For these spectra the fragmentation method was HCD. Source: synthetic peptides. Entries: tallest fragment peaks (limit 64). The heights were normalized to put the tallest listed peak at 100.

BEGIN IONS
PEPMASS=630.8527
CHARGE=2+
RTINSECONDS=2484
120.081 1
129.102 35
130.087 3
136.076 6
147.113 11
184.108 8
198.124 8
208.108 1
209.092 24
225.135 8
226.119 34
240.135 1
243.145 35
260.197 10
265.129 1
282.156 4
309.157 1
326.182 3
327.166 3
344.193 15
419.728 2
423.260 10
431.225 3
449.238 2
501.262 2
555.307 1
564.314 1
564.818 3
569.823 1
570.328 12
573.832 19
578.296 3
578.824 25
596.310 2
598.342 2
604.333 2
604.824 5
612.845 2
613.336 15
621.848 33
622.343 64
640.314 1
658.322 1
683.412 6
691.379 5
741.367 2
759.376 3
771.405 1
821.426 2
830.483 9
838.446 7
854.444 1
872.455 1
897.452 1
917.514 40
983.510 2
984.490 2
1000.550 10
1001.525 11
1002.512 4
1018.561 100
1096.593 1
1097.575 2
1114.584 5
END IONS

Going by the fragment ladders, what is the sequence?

For precursor m/z 630.8527 and charge 2+: neutral mass 1259.691 Da.

We read the y series from the C-terminus, starting from water plus a proton (19.018):
y1 147.113: +128.095 = K
y2 260.197: +113.084 = L/I
y3 423.260: +163.063 = Y
y4 570.328: +147.068 = F
y5 683.412: +113.084 = L/I
y6 830.483: +147.071 = F
y7 917.514: +87.031 = S
y8 1018.561: +101.047 = T
Interval from the last y ion to the full peptide (MH+): 242.14 = possibly E + L/I, or K + N (order not shown)

b ions read from the N-terminal end; the starting point is a proton (1.007):
b2 243.145: +242.138 = possibly E + L/I, or K + N (order not shown)
b3 344.193: +101.048 = T
b4 431.225: +87.032 = S
b5 578.296: +147.071 = F
b6 691.379: +113.083 = L/I
b7 838.446: +147.067 = F
b9 1114.584: +276.138 = possibly L/I + Y (order not shown)
Final b -> MH+ less water: 128.10 = K

Result: [gap 242.138]TSFLFYLK, incomplete where a mass is shown. L = Leu or Ile.

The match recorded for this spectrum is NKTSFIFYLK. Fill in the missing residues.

Gap 242.138 -> NK (242.138)
The peptide's calculated mass is 1259.691 Da.

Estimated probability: 0.99
Matched peaks: 1018.561 -> y8; 622.343 -> p-NH3++; 917.514 -> y7; 129.102 -> y1-H2O; 243.145 -> b2; 226.119 -> b2-NH3; 621.848 -> p-H2O++; 573.832 -> y9++; 344.193 -> b3; 570.328 -> y4; 147.113 -> y1; 260.197 -> y2; 423.260 -> y3; 1000.550 -> y8-H2O; 830.483 -> y6; 225.135 -> b2-H2O; 838.446 -> b7; 136.076 -> imm Y; 683.412 -> y5; 691.379 -> b6; 1114.584 -> b9; 130.087 -> y1-NH3; 578.296 -> b5; 431.225 -> b4; 327.166 -> b3-NH3; 326.182 -> b3-H2O; 984.490 -> b8-NH3; 449.238 -> int(TSFI); 501.262 -> b8++; 1097.575 -> b9-NH3; 821.426 -> b7-NH3; 419.728 -> b7++; 120.081 -> imm F; 1096.593 -> b9-H2O